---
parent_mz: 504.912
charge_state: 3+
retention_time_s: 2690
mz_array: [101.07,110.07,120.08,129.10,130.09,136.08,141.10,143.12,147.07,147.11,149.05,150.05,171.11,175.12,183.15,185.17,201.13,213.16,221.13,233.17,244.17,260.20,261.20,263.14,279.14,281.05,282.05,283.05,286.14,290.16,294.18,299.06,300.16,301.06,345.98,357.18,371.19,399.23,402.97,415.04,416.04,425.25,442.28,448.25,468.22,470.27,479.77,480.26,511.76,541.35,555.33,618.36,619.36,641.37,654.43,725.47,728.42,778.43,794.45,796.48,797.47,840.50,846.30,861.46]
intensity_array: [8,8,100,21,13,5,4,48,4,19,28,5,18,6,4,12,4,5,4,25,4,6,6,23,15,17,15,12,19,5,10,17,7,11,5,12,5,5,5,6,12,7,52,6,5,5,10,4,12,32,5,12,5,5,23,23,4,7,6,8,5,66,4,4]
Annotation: {"110.07": "immonium H", "120.08": "immonium F", "129.10": "y1-H2O", "130.09": "y1-NH3", "136.08": "immonium Y", "147.11": "y1", "233.17": "a2", "294.18": "y2", "479.77": "y8-CH4SO++", "511.76": "y8++", "641.37": "y5", "778.43": "y6", "861.46": "y7-CH4SO"}
Potential peptides:
1. FIDDPM[+15.9949]HAYIFK, 90%
PTMs: oxidation on M6; Formula: C72H101N15O19S; Matched intensity: 27%; Protein: Ubiquinone biosynthesis protein COQ4, mitochondrial (COQ4, O13525); Protein positions: 193-204; Taxon: Saccharomyces cerevisiae; Precursor neutral mass: 1511.714 Da; Order not fixed by the main ion series: F1-D4, P5-M6, A8-I10

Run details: The material is from Saccharomyces cerevisiae. Sample details: material: mitochondria; genotype: fmp40 deletion; method: Orbitrap Exploris 480, DDA positive mode. Proteolytic enzyme: trypsin. Spectra were acquired by HCD fragmentation.